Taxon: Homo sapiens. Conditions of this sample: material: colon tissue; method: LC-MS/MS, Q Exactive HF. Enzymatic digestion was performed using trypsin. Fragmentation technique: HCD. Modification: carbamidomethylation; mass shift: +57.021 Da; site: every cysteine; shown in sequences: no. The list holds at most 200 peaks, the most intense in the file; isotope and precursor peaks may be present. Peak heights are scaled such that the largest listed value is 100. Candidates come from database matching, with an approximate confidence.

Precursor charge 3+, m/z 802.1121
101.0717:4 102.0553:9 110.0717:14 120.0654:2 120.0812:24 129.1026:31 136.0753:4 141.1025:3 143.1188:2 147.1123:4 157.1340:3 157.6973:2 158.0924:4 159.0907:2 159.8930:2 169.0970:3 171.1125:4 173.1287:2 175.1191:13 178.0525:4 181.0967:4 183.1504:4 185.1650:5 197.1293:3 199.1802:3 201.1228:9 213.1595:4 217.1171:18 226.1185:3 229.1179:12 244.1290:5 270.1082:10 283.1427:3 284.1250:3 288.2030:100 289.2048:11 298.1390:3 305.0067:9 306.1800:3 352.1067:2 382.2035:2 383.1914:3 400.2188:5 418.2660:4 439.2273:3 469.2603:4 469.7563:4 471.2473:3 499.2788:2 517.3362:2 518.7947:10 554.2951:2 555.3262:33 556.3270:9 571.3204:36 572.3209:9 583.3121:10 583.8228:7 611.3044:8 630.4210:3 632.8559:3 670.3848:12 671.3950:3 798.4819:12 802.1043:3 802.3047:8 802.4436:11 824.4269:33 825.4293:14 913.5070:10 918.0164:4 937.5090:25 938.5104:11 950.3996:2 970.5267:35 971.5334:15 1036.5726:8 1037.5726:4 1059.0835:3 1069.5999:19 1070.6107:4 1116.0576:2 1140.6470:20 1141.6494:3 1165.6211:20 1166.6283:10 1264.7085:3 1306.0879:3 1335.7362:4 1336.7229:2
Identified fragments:
* 175.1191 = y1
* 288.2030 = y2
* 571.3204 = y5
* 670.3848 = y6
* 798.4819 = y7
* 913.5070 = y8
* 970.5267 = y9
* 1069.5999 = y10
* 1140.6470 = y11
* 555.3262 = b5
* 824.4269 = b8
* 937.5090 = b9
* 469.2603 = b9²⁺
* 1036.5726 = b10
* 518.7947 = b10²⁺
* 1165.6211 = b11
* 583.3121 = b11²⁺
* 1264.7085 = b12
* 632.8559 = b12²⁺
* 1335.7362 = b13
* 1059.0835 = b21²⁺
* 158.0924 = y1-NH3
* 554.2951 = y5-NH3
* 439.2273 = b4-NH3
* 141.1025 = int PA-CO
* 143.1188 = int VA-CO
* 169.0970 = int PA
* 171.1125 = int VA
* 185.1650 = int IV-CO
* 197.1293 = int VP
* 201.1228 = int DI-CO
* 213.1595 = int IV
* 229.1179 = int DI
* 244.1290 = int DK
* 270.1082 = int PGD
* 284.1250 = int PAD
* 383.1914 = int PGDI
* 400.2188 = int VGDK
* 611.3044 = int PGDIVE
* 102.0553 = Imm-E
* 289.2048 = y2 isotope
* 556.3270 = b5 isotope
* 572.3209 = y5 isotope
* 825.4293 = b8 isotope
* 938.5104 = b9 isotope
* 971.5334 = y9 isotope
* 1037.5726 = b10 isotope
* 1070.6107 = y10 isotope
* 1141.6494 = y11 isotope
* 1166.6283 = b11 isotope
Proposed peptide: ARDIVPGDIVEVAVGDKVPADIR (0.70) or ARDIVPGDIVEVAVGDKVPADLR (0.25)